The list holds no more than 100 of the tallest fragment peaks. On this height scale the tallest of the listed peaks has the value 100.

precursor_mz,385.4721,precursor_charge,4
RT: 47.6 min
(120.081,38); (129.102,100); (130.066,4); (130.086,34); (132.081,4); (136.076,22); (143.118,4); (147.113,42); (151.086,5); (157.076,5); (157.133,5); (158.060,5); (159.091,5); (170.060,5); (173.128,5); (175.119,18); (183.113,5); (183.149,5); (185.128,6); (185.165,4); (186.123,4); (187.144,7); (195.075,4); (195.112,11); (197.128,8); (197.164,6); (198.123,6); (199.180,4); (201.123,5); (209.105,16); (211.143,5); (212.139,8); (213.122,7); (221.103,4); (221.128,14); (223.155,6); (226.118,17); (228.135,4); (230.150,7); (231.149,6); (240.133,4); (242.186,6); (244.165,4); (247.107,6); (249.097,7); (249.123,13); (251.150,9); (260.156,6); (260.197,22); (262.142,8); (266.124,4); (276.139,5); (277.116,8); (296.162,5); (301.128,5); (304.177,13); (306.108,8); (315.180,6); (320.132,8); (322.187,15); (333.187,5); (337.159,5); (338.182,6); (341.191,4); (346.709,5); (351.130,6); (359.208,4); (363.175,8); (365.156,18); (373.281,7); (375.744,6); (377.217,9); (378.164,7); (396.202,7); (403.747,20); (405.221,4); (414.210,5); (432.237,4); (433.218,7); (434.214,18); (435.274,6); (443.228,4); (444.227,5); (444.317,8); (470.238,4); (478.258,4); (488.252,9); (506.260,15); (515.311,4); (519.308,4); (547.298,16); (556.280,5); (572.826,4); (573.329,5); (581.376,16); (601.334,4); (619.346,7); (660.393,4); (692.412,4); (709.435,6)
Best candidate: KTFELNPQHAIIK (prob. 99%)
Mods: none | Calculated mass: 1537.8617 Da | Explained intensity: 51% | Observed mass: 1537.859 Da | Order not shown by the fragments: K1-T2
What each peak is:
  147.11 y1
  260.20 y2
  373.28 y3
  187.14 y3++
  444.32 y4
  581.38 y5
  709.44 y6
  403.75 y7++
  230.15 b2
  377.22 b3
  506.26 b4
  619.35 b5
  129.10 y1-H2O
  130.09 y1-NH3
  242.19 y2-H2O
  692.41 y6-NH3
  346.71 y6-NH3++
  572.83 y10-H2O++
  212.14 b2-H2O
  213.12 b2-NH3
  359.21 b3-H2O
  488.25 b4-H2O
  601.33 b5-H2O
  322.19 internal HAI
  337.16 internal QHA
  363.18 internal PQH
  378.16 internal TFE
  434.21 internal PQHA
  435.27 internal HAII
  547.30 internal PQHAI
  120.08 F immonium
  573.33 y10-H2O++ M+1

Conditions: The protease used was trypsin. Instrument: Q Exactive; fragmentation: HCD.